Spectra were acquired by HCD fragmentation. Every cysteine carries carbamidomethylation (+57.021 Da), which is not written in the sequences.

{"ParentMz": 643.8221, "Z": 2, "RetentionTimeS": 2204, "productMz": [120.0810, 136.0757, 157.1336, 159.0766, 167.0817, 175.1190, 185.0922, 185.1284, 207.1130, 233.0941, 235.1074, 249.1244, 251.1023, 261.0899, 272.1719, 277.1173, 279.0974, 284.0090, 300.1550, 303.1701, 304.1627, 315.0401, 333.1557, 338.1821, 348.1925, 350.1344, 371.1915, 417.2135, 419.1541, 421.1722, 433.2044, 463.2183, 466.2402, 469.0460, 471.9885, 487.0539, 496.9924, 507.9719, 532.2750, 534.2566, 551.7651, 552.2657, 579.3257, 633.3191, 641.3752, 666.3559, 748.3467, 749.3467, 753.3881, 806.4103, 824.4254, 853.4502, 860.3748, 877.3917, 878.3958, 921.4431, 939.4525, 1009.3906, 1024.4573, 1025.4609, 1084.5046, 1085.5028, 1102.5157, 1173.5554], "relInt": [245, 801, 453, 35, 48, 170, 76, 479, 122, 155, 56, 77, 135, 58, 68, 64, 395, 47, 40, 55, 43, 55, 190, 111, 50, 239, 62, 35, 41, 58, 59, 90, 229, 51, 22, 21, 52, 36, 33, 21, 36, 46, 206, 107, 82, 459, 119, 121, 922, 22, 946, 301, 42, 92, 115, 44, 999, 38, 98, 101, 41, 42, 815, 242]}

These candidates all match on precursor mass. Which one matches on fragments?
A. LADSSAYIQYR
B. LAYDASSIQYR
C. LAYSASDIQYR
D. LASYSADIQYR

Candidate B. Matched ions (b and y): 9 for A, 15 for B, 10 for C and 8 for D.

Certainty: 0.99
Annotated peaks: 136.0757 = immonium Y | 157.1336 = a2 | 159.0766 = internal AS | 175.1190 = y1 | 185.1284 = b2 | 207.1130 = internal AY-CO | 235.1074 = internal AY | 251.1023 = internal YD-CO | 279.0974 = internal YD | 338.1821 = y2 | 348.1925 = b3 | 350.1344 = internal AYD | 421.1722 = internal AYDA | 463.2183 = b4 | 466.2402 = y3 | 534.2566 = b5 | 551.7651 = y9^2+ | 552.2657 = y9^2+ iso1 | 579.3257 = y4 | 666.3559 = y5 | 753.3881 = y6 | 806.4103 = y7-H2O | 824.4254 = y7 | 921.4431 = y8-H2O | 939.4525 = y8 | 1084.5046 = y9-H2O | 1085.5028 = y9-H2O iso1 | 1102.5157 = y9 | 1173.5554 = y10